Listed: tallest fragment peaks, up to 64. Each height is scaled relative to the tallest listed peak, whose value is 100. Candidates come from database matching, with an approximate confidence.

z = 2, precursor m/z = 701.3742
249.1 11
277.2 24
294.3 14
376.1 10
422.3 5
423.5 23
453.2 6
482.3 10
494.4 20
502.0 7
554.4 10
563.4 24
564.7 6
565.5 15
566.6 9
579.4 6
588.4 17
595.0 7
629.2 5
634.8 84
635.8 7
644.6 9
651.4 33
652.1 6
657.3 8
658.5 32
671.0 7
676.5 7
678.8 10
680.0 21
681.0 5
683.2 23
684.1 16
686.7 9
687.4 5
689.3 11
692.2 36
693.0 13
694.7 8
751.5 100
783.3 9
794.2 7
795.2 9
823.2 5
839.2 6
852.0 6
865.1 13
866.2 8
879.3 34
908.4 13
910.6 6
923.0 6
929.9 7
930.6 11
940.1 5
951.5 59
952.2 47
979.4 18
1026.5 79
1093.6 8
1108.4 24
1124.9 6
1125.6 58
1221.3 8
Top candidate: IYVFQGEAAEIR(+6)
Confidence in the match: confident, 99%
Precursor mass error: -4.1 ppm; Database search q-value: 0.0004; Protein match: Chondroitin sulfate proteoglycan 4 (Cspg4, Q8VHY0); Location: 1252-1263; Protein's organism: Mus musculus; Neutral mass: 1400.734 Da
Matched peaks: a(2) 249.1 | b(2) 277.2 | y(2) 294.3 | b(3) 376.1 | y(3) 423.5 | y(4) 494.4 | y(10)-H2O++ 554.4 | y(10)++ 563.4 | y(5) 565.5 | b(5) 651.4 | y(6)-H2O 676.5 | precursor-H2O++ 692.2 | y(7) 751.5 | y(8) 879.3 | b(8) 908.4 | b(9) 979.4 | y(9) 1026.5 | b(10) 1108.4 | y(10) 1125.6

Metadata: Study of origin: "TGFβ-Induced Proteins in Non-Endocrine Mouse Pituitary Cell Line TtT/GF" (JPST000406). This one is from Mus musculus. Recorded for this sample: strain: TtT/GF; material: cultured cells; silac mix: vehicle (light) and TGFβ (heavy); fraction: fraction 4. The peptides result from digestion with trypsin. The data come from LTQ Orbitrap. The fragment scans are low resolution (about ±0.5 m/z).